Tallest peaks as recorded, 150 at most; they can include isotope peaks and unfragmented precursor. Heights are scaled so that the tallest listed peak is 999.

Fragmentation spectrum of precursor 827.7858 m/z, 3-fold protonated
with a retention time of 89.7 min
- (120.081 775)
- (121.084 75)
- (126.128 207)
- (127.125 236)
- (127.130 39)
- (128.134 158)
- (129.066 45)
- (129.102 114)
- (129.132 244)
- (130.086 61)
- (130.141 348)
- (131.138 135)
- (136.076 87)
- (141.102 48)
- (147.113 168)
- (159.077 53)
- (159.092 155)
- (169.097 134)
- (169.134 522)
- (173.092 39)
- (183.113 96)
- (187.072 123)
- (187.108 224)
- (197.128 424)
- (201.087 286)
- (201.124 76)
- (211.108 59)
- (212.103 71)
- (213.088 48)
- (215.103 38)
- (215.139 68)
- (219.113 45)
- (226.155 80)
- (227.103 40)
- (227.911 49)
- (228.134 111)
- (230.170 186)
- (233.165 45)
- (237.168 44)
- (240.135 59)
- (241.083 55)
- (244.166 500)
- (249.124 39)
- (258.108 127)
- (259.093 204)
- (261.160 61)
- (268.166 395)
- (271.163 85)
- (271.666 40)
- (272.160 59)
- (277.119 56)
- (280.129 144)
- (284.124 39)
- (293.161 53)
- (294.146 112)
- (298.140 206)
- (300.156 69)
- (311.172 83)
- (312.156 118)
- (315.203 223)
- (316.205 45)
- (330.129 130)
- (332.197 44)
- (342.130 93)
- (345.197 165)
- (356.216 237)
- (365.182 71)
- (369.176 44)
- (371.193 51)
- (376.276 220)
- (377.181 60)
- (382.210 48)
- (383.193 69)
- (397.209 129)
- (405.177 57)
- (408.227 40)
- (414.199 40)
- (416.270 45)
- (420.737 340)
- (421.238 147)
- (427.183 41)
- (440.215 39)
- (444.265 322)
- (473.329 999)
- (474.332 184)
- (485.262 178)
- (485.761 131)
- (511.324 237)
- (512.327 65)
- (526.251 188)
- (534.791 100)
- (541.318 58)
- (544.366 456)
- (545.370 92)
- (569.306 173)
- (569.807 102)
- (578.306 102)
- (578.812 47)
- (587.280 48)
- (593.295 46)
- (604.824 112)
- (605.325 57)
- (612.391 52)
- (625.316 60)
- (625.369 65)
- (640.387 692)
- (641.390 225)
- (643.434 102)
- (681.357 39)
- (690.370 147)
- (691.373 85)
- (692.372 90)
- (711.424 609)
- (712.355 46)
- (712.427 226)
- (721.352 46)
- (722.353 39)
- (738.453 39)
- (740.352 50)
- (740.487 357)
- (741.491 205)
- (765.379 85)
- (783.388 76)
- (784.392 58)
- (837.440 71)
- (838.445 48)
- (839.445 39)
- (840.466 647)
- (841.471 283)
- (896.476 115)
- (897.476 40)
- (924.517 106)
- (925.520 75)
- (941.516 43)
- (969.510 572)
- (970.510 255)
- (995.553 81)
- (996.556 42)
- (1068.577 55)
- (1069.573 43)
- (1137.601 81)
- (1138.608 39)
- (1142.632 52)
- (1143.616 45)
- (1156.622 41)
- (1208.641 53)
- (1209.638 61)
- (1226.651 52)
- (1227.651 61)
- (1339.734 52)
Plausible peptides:
1. DVPVAEEVSALFAGELNPVAPK(tmt) - 90%
Calculated mass: 2480.3365 Da | Bond coverage: 8 of 21 | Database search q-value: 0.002 | Measured neutral mass: 2480.336 Da
Explained peaks: 120.081 [imm(F)]; 121.084 [imm(F) isotope]; 126.128 [reporter ion]; 127.125 [reporter ion]; 127.130 [reporter ion]; 128.134 [reporter ion]; 129.132 [reporter ion]; 130.141 [reporter ion]; 131.138 [reporter ion]; 187.108 [a2]; 215.103 [b2]; 230.170 [intact tag]; 237.168 [y2^2+]; 258.108 [int AGE]; 268.166 [int PVA]; 272.160 [int SAL]; 294.146 [b3-H2O]; 300.156 [int VAE]; 311.172 [int NPV]; 312.156 [b3]; 330.129 [int AEE]; 332.197 [int ALF]; 371.193 [int AGEL]; 376.276 [y1]; 382.210 [int NPVA]; 397.209 [int PVAE]; 405.177 [int FAGE]; 414.199 [int GELN]; 473.329 [y2]; 474.332 [y2 isotope]; 526.251 [int PVAEE]; 544.366 [y3]; 545.370 [y3 isotope]; 593.295 [b6-H2O]; 625.316 [int PVAEEV]; 643.434 [y4]; 712.355 [a7]; 740.352 [b7]; 740.487 [y5]; 741.491 [y5 isotope]

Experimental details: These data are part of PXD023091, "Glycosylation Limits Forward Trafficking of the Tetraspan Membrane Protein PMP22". Source organism: Homo sapiens. The sample: strain: HEK293; material: cell lysate; treatment: anti-myc co-immunoprecipitation (PMP22 bait); extract: anti-myc immunoprecipitate; method: TMT 6-plex, MudPIT LC-MS/MS. Proteins were proteolysed with trypsin. The data were collected using HCD fragmentation.